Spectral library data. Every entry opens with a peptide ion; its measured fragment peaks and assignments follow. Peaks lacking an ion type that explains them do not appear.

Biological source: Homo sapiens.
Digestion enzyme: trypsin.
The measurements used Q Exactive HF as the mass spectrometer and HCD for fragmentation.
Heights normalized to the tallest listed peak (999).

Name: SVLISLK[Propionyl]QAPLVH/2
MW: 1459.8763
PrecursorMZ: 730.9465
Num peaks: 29
110.0719 116 imm H
156.0771 571 y1
159.1132 490 a2
187.1081 952 b2
199.1810 213 internal LI-CO
211.1446 88 internal PL
227.1755 102 internal LI
255.1449 207 y2
282.1821 105 b3-H2O
296.1977 88 internal LIS-H2O
298.2130 118 internal LK[Propionyl]
300.1922 999 b3
310.2130 100 internal PLV
313.1873 128 internal K[Propionyl]Q
314.2084 96 internal LIS
381.2483 75 internal APLV
384.2246 82 internal K[Propionyl]QA
413.2774 70 b4
424.7531 102 y7^2+
465.2826 961 y4
482.2975 155 b5-H2O
500.3081 78 b5
536.3204 363 y5
647.3535 203 y6-NH3
664.3782 187 y6
848.5004 380 y7
961.5863 186 y8
1048.6174 708 y9
1161.7024 155 y10
Estimated confidence: 90%